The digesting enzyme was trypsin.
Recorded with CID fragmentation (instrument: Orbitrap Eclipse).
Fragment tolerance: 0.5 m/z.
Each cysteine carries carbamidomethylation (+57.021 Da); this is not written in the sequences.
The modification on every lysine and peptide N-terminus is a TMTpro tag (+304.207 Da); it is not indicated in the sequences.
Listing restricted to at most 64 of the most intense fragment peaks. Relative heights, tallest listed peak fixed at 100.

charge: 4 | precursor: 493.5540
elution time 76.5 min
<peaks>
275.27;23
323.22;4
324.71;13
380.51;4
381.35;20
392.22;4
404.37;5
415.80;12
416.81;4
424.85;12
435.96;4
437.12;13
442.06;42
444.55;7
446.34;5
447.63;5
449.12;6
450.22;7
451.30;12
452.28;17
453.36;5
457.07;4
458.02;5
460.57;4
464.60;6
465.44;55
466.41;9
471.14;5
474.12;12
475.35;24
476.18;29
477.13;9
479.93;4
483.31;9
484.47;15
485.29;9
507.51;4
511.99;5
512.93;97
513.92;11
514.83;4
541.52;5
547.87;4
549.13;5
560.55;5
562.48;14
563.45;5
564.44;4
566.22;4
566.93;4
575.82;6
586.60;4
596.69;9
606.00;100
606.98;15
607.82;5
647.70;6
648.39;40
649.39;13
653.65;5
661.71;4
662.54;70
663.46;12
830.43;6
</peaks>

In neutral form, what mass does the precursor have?
Evaluating 4 × (m/z − 1.00728) gives 1970.187 Da.

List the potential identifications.
- FPVISVPHLPEK (confidence 0.99)

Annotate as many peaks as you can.
y1 at 451.30, y6^2+ at 512.93, y7^2+ at 562.48, y8^2+ at 606.00, y9^2+ at 662.54, y9^3+ at 442.06, b1 at 452.28, b3 at 648.39, b6-H2O^2+ at 465.44, b1 isotope at 453.36, b3 isotope at 649.39

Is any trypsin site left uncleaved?
Missed cleavages: none.

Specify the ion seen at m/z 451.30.
The ion y1 accounts for m/z 451.30: the last residue (K), charge 1+.

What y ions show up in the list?
y1, y6, y7, y8 and y9.

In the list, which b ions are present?
b1 and b3.